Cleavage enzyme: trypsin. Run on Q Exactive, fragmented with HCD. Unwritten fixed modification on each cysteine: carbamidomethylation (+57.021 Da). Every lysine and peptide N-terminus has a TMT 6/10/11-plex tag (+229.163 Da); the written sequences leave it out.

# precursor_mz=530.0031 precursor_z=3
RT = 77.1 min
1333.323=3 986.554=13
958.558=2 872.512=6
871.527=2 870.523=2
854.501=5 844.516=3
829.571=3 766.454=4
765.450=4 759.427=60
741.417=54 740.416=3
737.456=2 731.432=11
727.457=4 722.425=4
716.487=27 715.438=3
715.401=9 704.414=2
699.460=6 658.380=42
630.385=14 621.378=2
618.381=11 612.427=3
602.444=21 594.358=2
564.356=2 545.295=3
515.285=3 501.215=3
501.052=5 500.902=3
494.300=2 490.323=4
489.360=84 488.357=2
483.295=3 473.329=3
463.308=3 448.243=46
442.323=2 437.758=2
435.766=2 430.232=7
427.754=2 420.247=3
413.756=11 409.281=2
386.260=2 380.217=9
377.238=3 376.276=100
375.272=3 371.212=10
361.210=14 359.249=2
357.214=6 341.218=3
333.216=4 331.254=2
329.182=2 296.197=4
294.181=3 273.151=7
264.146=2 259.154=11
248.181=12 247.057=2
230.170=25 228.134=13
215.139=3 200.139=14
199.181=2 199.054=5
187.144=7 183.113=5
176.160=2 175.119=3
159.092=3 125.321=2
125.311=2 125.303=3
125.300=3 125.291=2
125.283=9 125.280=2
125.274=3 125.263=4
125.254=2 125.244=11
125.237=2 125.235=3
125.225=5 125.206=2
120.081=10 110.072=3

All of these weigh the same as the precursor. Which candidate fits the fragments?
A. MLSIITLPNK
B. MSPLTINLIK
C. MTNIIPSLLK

Best fit: B

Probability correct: 99%
Peak annotations: 376.276 y1, 489.360 y2, 602.444 y3, 716.487 y4, 829.571 y5, 361.210 b1, 448.243 b2, 545.295 b3, 658.380 b4, 759.427 b5, 872.512 b6, 986.554 b7, 359.249 y1-NH3, 699.460 y4-NH3, 430.232 b2-H2O, 741.417 b5-H2O, 854.501 b6-H2O, 333.216 a1, 420.247 a2, 630.385 a4, 731.432 a5, 844.516 a6, 958.558 a7, 187.144 int LT-CO, 200.139 int IN-CO, 215.139 int LT, 228.134 int IN, 329.182 int TIN, 341.218 int INL, 230.170 tag ion